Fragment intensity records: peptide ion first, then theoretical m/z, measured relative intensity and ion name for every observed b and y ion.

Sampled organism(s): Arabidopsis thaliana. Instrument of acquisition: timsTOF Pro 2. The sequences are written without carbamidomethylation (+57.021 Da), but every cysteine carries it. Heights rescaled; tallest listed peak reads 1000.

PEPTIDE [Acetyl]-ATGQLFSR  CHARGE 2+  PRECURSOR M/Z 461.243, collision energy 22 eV
'808.431','595' y7|'707.383','1000' y6|'650.362','643' y5|'522.303','484' y4|'409.219','825' y3

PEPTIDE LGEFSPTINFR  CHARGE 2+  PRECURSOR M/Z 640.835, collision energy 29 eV
'1167.579','455' y10|'1110.558','661' y9|'981.515','255' y8|'834.447','630' y7|'747.415','1000' y6|'534.256','182' b5|'322.187','424' y2|'300.155','588' b3

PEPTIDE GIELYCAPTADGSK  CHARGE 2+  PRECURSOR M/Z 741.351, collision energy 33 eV
'1076.508','354' b10|'1069.462','385' y10|'906.399','461' y9|'807.371','754' b7|'746.368','1000' y8|'736.333','500' b6|'675.331','615' y7|'578.278','431' y6
'477.230','869' y5|'413.239','831' b4

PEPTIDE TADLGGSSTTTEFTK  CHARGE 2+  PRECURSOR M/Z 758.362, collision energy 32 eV
'1268.564','132' b13|'1228.606','522' y12|'1115.521','547' y11|'1058.500','459' y10|'1001.479','421' y9|'914.447','572' y8|'827.415','490' y7|'625.319','459' y5
'602.278','1000' b7|'458.225','447' b5|'401.203','736' b4|'395.229','214' y3|'288.119','327' b3

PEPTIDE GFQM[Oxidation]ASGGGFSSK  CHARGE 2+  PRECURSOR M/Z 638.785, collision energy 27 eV
'944.414','617' y10|'797.379','635' y9|'726.342','574' y8|'639.310','1000' y7|'582.288','974' y6|'551.228','191' b5|'480.191','800' b4|'468.245','913' y4

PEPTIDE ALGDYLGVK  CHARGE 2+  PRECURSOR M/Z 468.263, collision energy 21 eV
'864.483','306' y8|'751.398','745' y7|'694.377','344' y6|'690.346','548' b7|'579.350','586' y5|'416.287','1000' y4

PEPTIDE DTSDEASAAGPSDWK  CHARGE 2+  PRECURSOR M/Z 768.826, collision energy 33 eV
'1320.570','263' y13|'1233.538','263' y12|'1118.511','581' y11|'989.469','374' y10|'918.432','541' y9|'905.348','364' b10|'848.327','227' b9|'831.400','763' y8
'777.290','565' b8|'760.362','480' y7|'706.253','96' b7|'689.325','1000' y6|'632.304','586' y5|'619.221','399' b6|'548.183','414' b5|'535.251','389' y4
'304.114','303' b3

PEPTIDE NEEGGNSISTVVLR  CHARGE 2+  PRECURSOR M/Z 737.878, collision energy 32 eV
'1300.638','214' b13|'1231.664','448' y12|'1187.554','237' b12|'1102.621','331' y11|'1088.485','210' b11|'1045.600','288' y10|'988.579','218' y9|'874.536','187' y8
'801.337','276' b8|'787.504','374' y7|'688.253','662' b7|'674.420','1000' y6|'601.221','424' b6|'587.388','226' y5|'487.178','311' b5|'486.340','101' y4
'430.157','498' b4|'387.271','346' y3|'373.135','739' b3|'288.203','576' y2|'244.093','549' b2

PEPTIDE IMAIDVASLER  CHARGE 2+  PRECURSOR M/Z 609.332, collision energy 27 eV
'973.531','1000' y9|'902.494','551' y8|'789.410','638' y7|'674.383','427' y6|'575.315','492' y5|'504.278','227' y4|'429.253','368' b4|'316.169','286' b3
'245.132','519' b2

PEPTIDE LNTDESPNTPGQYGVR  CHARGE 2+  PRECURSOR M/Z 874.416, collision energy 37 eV
'1573.713','402' b15|'1520.698','628' y14|'1417.623','488' b13|'1304.623','366' y12|'1175.580','342' y11|'1088.548','610' y10|'991.496','299' y9|'972.427','744' b9
'877.453','360' y8|'871.379','463' b8|'776.405','792' y7|'757.336','329' b7|'660.284','512' b6|'622.331','463' y5|'573.251','524' b5|'444.209','604' b4
'331.209','469' y3|'329.182','1000' b3

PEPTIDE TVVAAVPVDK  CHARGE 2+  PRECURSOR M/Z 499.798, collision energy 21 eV
'852.483','444' b9|'798.472','1000' y8|'699.404','684' y7|'628.366','526' y6|'557.329','767' y5|'458.261','722' y4

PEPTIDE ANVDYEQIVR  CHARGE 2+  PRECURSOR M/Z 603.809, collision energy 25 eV
'1135.574','465' y9|'1021.531','486' y8|'922.463','711' y7|'807.436','1000' y6|'692.289','591' b6|'644.373','260' y5|'563.246','613' b5|'515.330','296' y4
'387.271','993' y3|'274.187','817' y2